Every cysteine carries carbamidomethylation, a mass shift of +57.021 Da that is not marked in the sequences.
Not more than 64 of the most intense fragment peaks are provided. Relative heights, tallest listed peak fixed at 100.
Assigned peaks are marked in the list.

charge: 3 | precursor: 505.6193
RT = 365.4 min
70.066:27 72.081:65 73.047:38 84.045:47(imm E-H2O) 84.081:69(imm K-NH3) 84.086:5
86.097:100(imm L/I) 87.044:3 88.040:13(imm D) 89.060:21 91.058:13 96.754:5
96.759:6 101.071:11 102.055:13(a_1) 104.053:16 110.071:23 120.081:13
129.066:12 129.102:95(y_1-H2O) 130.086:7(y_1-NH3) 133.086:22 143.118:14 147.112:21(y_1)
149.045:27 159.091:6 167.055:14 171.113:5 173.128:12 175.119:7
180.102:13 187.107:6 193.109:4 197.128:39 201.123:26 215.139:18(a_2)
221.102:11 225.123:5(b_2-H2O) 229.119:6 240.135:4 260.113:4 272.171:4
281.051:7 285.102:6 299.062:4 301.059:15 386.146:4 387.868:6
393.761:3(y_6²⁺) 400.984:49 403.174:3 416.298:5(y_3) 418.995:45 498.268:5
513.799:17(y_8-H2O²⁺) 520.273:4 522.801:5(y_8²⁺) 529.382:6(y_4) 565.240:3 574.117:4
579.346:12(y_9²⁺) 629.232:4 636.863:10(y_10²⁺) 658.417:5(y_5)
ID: EIDIEEKEILRK
Reliability: high, 99%
PTMs: none
Molecular formula: C66H115N17O23
Bond coverage: 8 of 11
Neutral mass: 1513.836 Da
Order not shown by the fragments: E1-I2, L10-R11

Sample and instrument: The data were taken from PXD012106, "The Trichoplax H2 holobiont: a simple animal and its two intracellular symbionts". The sample is from Trichoplax sp. H2. Sample details: material: whole animals. The peptides come from proteins digested with trypsin. Spectra were acquired by HCD fragmentation; the instrument was Q Exactive.